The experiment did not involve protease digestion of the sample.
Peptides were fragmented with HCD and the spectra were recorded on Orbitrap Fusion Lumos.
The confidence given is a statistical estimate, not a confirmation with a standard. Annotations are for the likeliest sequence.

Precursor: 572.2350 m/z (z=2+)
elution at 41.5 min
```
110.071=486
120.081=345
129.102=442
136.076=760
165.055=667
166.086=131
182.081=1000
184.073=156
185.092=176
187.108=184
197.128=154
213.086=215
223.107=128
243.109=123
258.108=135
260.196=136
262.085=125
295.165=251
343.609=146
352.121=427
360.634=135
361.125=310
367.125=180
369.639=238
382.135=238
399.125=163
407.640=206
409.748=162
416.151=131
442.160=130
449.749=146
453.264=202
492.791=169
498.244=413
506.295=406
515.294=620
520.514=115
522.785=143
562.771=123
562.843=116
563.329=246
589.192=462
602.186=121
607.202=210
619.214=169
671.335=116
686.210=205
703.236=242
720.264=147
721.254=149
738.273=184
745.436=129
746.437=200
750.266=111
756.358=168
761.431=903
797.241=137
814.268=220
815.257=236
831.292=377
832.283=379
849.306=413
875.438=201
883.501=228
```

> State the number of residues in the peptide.
Its length is 9 residues.

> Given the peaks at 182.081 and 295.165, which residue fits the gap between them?
A gap of 113.084 fits leucine or isoleucine (L/I), residue mass 113.084.

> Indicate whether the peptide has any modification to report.
Yes. Modification list: oxidation on M5.

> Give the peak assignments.
y1 = 182.081 | y2 = 295.165 | b5 = 607.202 | b7 = 849.306 | b2-H2O = 213.086 | b4-H2O = 442.160 | b5-H2O = 589.192 | b6-H2O = 703.236 | b7-H2O = 831.292 | b7-NH3 = 832.283 | imm(Y) = 136.076

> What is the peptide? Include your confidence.
* ETDNM(+15.99)NQIY | 99%

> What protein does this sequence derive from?
Serine/threonine-protein phosphatase 5 (PPP5C, P53041), residues 305 to 313.